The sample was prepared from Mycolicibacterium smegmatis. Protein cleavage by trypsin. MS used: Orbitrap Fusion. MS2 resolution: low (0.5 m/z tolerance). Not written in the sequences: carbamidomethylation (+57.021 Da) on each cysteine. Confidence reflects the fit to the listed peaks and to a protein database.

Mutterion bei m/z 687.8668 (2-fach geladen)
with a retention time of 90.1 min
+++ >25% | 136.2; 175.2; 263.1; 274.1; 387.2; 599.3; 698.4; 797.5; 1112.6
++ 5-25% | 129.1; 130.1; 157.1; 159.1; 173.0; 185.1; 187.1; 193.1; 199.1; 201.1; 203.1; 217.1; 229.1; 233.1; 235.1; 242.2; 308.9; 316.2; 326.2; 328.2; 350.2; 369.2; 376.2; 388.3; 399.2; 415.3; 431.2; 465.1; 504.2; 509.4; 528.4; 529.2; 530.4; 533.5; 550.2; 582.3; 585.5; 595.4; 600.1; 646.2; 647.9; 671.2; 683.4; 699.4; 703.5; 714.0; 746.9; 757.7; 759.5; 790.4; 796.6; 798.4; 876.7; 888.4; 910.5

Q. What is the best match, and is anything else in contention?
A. FDSDLVVPDLVR (confidence 0.99)

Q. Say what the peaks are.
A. y1-H2O 157.1; y1 175.2; a2 235.1; b2 263.1; y2 274.1; b3 350.2; y3-H2O 369.2; y3 387.2; y3 isotope 388.3; y7++ 399.2; b4 465.1; a5 550.2; y5-NH3 582.3; y5 599.3; y5 isotope 600.1; y6 698.4; y6 isotope 699.4; y7 797.5; y7 isotope 798.4; y8 910.5; y10 1112.6

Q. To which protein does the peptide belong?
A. Deoxyguanosinetriphosphate triphosphohydrolase-like protein (dgt, O52199), residues 325 to 336.

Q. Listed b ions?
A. b2, b3 and b4.